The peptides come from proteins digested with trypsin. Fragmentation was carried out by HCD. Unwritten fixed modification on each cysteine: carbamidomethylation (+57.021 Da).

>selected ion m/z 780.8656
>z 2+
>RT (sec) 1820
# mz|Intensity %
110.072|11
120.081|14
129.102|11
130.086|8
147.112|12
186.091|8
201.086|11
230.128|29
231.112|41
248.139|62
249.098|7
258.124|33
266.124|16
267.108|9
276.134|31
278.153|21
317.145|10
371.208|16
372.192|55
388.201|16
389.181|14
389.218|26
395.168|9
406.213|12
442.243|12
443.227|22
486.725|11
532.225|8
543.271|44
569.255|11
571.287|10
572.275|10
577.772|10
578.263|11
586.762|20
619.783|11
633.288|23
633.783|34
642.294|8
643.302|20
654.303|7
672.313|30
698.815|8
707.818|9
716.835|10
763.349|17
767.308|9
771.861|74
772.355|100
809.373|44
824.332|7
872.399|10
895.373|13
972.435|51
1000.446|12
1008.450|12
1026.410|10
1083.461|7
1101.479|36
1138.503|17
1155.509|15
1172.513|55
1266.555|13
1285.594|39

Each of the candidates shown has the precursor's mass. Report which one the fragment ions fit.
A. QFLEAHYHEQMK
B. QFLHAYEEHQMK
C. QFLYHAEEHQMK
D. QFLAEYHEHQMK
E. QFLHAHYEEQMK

Answer: D

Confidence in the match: confident, 99%
Peak assignments:
772.355,parent-NH3²⁺
771.861,parent-H2O²⁺
248.139,a2
1172.513,y9
372.192,b3-NH3
972.435,y7
809.373,y6
543.271,y4
1285.594,y10
1101.479,y8
633.783,b10-NH3²⁺
258.124,b2-H2O
276.134,b2
672.313,y5
389.218,b3
633.288,b10-H2O²⁺
443.227,b4-NH3
278.153,y2
643.302,y10²⁺
586.762,y9²⁺
1138.503,b9-NH3
388.201,y3-H2O
371.208,b3-H2O
266.124,int HQ
1155.509,b9
389.181,y3-NH3
120.081,imm. F
1266.555,b10-NH3
147.112,y1
1000.446,b8-H2O
406.213,y3
442.243,b4-H2O
110.072,imm. H
201.086,int AE
578.263,b9²⁺
486.725,y7²⁺
129.102,y1-H2O
569.255,b9-H2O²⁺
572.275,b5-NH3
872.399,b7-NH3
571.287,b5-H2O
716.835,y11²⁺
267.108,int HE
395.168,int EHQ
707.818,b11²⁺
532.225,int HEHQ
642.294,b10²⁺
130.086,y1-NH3
698.815,b11-H2O²⁺
249.098,int HE-H2O
1083.461,y8-H2O
654.303,y5-H2O